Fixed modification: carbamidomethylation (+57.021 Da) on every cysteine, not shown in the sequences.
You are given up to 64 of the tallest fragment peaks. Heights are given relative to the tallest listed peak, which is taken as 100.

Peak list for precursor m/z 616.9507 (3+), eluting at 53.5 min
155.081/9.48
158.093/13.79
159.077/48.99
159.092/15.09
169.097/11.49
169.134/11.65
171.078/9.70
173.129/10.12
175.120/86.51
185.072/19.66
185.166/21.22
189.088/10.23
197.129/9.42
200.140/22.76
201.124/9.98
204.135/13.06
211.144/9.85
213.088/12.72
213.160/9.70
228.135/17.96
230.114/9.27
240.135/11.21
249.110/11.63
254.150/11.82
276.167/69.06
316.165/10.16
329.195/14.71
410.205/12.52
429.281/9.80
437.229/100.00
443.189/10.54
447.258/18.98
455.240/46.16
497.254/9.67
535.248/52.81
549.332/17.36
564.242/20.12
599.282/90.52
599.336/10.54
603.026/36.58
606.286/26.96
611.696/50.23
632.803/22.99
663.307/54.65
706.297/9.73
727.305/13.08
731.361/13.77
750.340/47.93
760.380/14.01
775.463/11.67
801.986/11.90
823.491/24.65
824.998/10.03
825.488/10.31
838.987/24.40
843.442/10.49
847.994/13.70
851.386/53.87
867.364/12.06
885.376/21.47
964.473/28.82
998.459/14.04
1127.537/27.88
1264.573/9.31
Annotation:
y1	175.120
y2	276.167
y5	535.248
y6	606.286
y7	663.307
y8	750.340
y9	851.386
y10	964.473
y11	1127.537
y12++	632.803
b2	159.077
b8	885.376
b8++	443.189
b9	998.459
y1-NH3	158.093
b8-H2O	867.364
internal-PV-CO	169.134
internal-TS-H2O	171.078
internal-TS	189.088
internal-PV	197.129
internal-DP	213.088
internal-PVHY	497.254
Peptide: SADDPVHYITSGAGSDTR
Estimated confidence: very strong, 99%
PTMs: none; Theoretical neutral mass: 1847.8286 Da; Error: +0.9 ppm; Cleavages seen: 11 of 17; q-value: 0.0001; From protein: Calcineurin-like phosphoesterase domain-containing protein (CHLRE_06g259650v5, A0A2K3DMK1); Organism: Chlamydomonas reinhardtii; Precursor neutral mass: 1847.830 Da; Residues whose order the peaks leave open: S1-A2, D3-V6, G14-D16

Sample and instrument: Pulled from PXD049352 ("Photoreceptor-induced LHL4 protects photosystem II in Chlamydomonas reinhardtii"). Taxon: Chlamydomonas reinhardtii. Cleaved with trypsin. The peptides were measured on Orbitrap Exploris 480.